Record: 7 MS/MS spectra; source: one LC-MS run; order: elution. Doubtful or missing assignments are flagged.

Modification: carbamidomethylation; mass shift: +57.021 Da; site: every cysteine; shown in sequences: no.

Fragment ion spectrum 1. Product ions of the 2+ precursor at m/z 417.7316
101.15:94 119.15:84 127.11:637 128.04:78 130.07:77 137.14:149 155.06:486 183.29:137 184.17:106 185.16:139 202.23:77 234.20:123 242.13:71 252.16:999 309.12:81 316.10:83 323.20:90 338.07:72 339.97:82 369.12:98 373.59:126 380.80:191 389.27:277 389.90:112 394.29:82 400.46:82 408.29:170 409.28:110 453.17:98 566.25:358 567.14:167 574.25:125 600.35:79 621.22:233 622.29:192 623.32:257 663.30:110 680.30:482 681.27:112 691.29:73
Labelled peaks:
* 252.16 = y2+ +PK[Label:13C(6)15N(2)]
* 566.25 = y5+ +SNI
* 680.30 = y6+ +N
* 389.27 = y7++ +P
* 234.20 = y2-H2O+
* 338.07 = b4-H2O+
* 453.17 = b5-NH3+
* 127.11 = a2+
* 137.14 = y1-H2O+ or b2-H2O+
* 155.06 = y1+ or b2+
* 663.30 = b7-NH3+ or y6-NH3+
* 567.14 = y5+ isotope
* 681.27 = y6+ isotope
Putative peptide: GPNSNIPK[Label:13C(6)15N(2)] - 0.99

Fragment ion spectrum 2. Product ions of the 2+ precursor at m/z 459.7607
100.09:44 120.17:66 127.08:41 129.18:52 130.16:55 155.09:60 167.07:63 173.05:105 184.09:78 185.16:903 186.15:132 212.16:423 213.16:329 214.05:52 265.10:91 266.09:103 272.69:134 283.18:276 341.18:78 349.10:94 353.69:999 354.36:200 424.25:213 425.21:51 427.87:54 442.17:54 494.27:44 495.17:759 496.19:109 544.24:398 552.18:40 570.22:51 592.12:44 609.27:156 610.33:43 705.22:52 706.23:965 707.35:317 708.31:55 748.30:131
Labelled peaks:
* 155.09 = y1+ +K[Label:13C(6)15N(2)]
* 283.18 = y2+ +Q
* 495.17 = y4+ +PD
* 609.27 = y5+ +N
* 706.23 = y6+ +P
* 353.69 = y6++
* 424.25 = b4+
* 265.10 = y2-H2O+
* 266.09 = y2-NH3+
* 185.16 = a2+
* 425.21 = b4+ isotope
* 496.19 = y4+ isotope
* 610.33 = y5+ isotope
* 707.35 = y6+ isotope
Putative peptide: LVPNPDQK[Label:13C(6)15N(2)] - 0.99

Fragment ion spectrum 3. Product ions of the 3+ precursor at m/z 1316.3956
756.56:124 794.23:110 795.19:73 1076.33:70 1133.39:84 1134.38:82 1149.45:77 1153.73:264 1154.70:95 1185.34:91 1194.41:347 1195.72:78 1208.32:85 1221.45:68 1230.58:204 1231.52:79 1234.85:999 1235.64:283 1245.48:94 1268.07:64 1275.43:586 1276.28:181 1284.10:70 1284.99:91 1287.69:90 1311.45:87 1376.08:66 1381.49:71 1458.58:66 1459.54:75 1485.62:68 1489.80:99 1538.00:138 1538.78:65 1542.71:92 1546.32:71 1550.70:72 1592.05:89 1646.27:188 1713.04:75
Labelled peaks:
* 1245.48 = y24++
* 1133.39 = b11+
* 1153.73 = y11-NH3+
* 1154.70 = y11-NH3+ isotope
Putative peptide: QGVAAARPERPVQPPLARVHAAPGPRPPAAPRPGFAMR - 0.25; else LSCVPVLIFANKQDLLTAAPASEIAEGLNLHTIRDR as its M+1 isotope - 0.15; else LSCVPVLIFANKQDLLTAAPASEIAEGLN[Deamidated]LHTIRDR - 0.05

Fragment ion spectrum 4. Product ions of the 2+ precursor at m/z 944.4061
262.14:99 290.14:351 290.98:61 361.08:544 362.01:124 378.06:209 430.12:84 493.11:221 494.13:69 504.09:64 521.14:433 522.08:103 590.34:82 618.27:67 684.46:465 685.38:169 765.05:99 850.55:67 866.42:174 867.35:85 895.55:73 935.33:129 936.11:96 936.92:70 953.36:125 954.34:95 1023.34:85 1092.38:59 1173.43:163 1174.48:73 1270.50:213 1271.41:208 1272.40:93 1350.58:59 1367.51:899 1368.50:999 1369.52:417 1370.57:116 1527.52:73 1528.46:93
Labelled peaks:
* 866.42 = y9+
* 953.36 = y10+ +S
* 1173.43 = y12+ +GY
* 1270.50 = y13+ +P
* 1367.51 = y14+ +P
* 684.46 = y14++
* 1527.52 = y15+ +C
* 290.14 = b2+ +CE
* 361.08 = b3+ +A
* 521.14 = b4+ +C
* 618.27 = b5+ +P
* 850.55 = b16++
* 1350.58 = y14-NH3+
* 504.09 = b4-NH3+
* 262.14 = a2+
* 493.11 = a4+
* 590.34 = a5+
* 362.01 = b3+ isotope
* 522.08 = b4+ isotope
* 867.35 = y9+ isotope
* 954.34 = y10+ isotope
* 1174.48 = y12+ isotope
* 1271.41 = y13+ isotope
Putative peptide: CEACPPGYSGPTHEGVGL - 0.90

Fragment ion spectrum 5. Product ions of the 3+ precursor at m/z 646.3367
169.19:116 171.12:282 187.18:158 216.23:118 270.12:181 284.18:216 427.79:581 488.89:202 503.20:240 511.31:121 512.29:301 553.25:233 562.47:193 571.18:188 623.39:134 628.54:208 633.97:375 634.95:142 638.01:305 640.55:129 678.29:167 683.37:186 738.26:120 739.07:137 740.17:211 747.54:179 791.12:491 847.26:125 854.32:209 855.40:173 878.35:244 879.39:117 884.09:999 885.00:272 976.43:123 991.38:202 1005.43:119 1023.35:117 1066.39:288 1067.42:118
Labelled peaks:
* 678.29 = y5+
* 1066.39 = y9+
* 633.97 = y11++ +SL
* 683.37 = y12++ +V
* 747.54 = y13++ +Q
* 791.12 = y14++ +S
* 884.09 = y16++ +GE
* 171.12 = b2+ +GL
* 640.55 = parent-H2O+++
* 1067.42 = y9+ isotope
Putative peptide: GLGESQVSLSSDVDELK[Label:13C(6)15N(2)]R[Label:13C(6)15N(4)] - 0.90

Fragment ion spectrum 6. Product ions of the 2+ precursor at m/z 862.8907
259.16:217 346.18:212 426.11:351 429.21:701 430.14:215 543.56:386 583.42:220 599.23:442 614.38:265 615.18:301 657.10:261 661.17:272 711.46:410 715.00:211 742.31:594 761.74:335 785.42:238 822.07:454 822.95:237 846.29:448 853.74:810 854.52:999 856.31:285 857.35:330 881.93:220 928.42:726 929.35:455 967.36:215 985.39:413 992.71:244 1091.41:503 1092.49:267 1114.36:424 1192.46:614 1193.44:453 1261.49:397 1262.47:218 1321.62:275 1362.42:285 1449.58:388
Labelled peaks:
* 429.21 = y3+ +PFR[Label:13C(6)15N(4)]
* 614.38 = y5+ +AN
* 742.31 = y6+ +Q
* 928.42 = y7+ +W
* 1091.41 = y8+ +Y
* 1192.46 = y9+ +T
* 661.17 = y10++ +Q
* 1449.58 = y11+ +E
* 853.74 = parent-H2O++
* 430.14 = y3+ isotope
* 929.35 = y7+ isotope
* 1092.49 = y8+ isotope
* 1193.44 = y9+ isotope
Putative peptide: QM[Oxidation]EQTYWQANPFR[Label:13C(6)15N(4)] - 0.99

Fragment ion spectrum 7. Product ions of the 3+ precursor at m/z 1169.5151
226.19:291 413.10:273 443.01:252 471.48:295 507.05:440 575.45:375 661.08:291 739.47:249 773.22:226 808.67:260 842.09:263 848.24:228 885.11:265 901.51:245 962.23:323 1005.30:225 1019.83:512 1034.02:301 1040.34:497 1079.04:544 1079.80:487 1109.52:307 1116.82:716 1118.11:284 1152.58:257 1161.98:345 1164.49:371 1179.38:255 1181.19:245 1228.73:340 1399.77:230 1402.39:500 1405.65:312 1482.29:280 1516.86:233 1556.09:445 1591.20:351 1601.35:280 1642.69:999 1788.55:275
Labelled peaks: none
Putative peptide: not identified

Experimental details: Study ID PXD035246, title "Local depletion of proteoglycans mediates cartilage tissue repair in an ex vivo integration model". The sample was taken from Sus scrofa domesticus. Porcine articular cartilage explants were injured (cut) or left uninjured and cultured to study how damaged cartilage surfaces integrate. Newly synthesized proteins were labelled by pulsed SILAC (heavy arginine and lysine for 7 days after a light pre-culture) and the integration tissue was analysed by proteomics. Explants homogenized in Tris with inhibitors, reduced with DTT, alkylated with iodoacetamide, GuHCl resuspension, trypsin digestion, C18 SPE; nanoLC on 50 cm EASY-Spray C18, 60 min gradient, Orbitrap Fusion Lumos DDA with CID ion-trap MS2. Sample details: material: articular cartilage explant; medium: SILAC DMEM with 10% dialyzed FBS, heavy arginine and lysine. Digestion: trypsin. How were the spectra acquired? On Orbitrap Fusion Lumos, using HCD. MS2 resolution: low (0.5 m/z tolerance).